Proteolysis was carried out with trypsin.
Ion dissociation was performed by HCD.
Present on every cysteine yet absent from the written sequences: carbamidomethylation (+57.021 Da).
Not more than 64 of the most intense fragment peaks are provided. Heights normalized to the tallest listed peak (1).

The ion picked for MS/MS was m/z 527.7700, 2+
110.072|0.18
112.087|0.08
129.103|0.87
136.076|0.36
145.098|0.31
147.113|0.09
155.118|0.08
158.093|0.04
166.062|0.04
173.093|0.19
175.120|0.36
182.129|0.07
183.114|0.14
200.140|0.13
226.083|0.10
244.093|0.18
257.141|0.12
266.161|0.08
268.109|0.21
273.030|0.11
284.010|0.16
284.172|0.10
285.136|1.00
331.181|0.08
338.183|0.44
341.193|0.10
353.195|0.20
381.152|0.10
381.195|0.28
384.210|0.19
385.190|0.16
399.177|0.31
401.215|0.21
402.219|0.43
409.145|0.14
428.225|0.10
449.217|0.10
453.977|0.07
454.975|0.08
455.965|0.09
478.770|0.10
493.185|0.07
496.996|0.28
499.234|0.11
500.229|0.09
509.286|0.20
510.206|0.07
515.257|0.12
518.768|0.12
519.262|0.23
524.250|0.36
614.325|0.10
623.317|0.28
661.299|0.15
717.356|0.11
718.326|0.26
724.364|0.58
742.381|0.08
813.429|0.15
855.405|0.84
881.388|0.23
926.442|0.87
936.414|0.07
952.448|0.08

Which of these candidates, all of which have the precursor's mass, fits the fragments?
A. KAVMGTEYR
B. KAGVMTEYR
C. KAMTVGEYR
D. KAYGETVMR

Candidate C. Matched b and y ions by option: 6 for A, 6 for B, 10 for C and 4 for D.

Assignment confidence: probable, 90%
Peak identities:
112.087  imm. R-NH3
136.076  imm. Y
158.093  y1-NH3+
175.120  y1+
182.129  b2-H2O+
183.114  b2-NH3+
200.140  b2+
331.181  b3+
338.183  y2+
449.217  y3-H2O+
518.768  precursor-H2O++
519.262  precursor-NH3++
524.250  y4+
623.317  y5+
717.356  b7+
724.364  y6+
855.405  y7+
926.442  y8+